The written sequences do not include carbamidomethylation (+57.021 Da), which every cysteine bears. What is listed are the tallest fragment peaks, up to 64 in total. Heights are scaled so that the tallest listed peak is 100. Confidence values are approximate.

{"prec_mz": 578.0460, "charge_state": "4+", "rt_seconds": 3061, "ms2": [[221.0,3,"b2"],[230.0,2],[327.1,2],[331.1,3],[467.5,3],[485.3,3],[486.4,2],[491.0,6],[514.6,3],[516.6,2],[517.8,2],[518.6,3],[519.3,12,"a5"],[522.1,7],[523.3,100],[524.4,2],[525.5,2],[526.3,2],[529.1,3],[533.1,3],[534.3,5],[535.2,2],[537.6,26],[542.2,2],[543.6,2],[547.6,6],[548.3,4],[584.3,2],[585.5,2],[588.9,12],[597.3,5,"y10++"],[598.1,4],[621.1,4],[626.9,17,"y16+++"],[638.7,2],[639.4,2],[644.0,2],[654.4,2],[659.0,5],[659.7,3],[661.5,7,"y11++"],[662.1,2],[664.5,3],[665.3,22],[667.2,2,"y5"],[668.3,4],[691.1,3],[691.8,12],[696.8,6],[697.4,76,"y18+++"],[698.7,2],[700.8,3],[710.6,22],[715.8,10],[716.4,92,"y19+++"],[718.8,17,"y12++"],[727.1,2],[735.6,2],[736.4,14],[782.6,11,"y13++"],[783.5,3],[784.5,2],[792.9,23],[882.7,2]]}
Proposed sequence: YGPNDAKKNQVTAVRRDTFE
Conf.: 0.99
Chemical formula: C99H157N31O33 | Monoisotopic mass: 2308.1560 Da | Mass error: -0.5 ppm | Share of listed intensity explained: 40% | Source protein: Putative proline--tRNA ligase C19C7.06 (prs1, O60155) | Measured neutral mass: 2308.155 Da

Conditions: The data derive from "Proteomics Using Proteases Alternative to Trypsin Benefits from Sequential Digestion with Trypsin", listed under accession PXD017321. Sampled organism(s): Schizosaccharomyces pombe OY26. Fragmentation was carried out by CID, with LTQ Orbitrap Elite as the instrument. The fragment scans are low resolution (about ±0.5 m/z).